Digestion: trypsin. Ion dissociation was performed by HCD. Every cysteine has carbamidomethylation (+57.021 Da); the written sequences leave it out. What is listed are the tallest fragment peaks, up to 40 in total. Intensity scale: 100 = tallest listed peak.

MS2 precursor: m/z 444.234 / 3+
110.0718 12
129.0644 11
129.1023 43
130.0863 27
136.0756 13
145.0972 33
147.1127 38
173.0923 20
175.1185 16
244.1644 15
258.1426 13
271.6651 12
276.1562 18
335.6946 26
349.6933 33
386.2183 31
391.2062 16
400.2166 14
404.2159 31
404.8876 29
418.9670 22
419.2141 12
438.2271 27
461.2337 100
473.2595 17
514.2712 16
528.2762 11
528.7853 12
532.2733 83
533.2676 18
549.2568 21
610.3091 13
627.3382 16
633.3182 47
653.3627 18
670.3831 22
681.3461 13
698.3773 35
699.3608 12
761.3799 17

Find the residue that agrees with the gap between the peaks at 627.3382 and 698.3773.
The residue matching the gap of 71.0391 is alanine (A), residue mass 71.0371.

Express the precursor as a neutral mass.
M = (m/z − 1.00728) × 3 = 1329.680 Da.

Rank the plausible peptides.
  KRMGPGATAGGAEK	secure

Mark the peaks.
{"147.1127": "y1 +K", "276.1562": "y2 +E", "404.2159": "y4 +GA", "461.2337": "y5 +G", "532.2733": "y6 +A", "633.3182": "y7 +T", "761.3799": "y9 +GA", "473.2595": "b4", "627.3382": "b6 +PG", "698.3773": "b7 +A", "349.6933": "b7++", "400.2166": "b8++ +T", "528.2762": "b12++", "129.1023": "y1-H2O", "130.0863": "y1-NH3", "258.1426": "y2-H2O", "610.3091": "b6-NH3", "681.3461": "b7-NH3", "391.2062": "b8-H2O++", "670.3831": "a7", "438.2271": "prec-H2O+++", "129.0644": "int GA", "145.0972": "int AT-CO", "173.0923": "int AT"}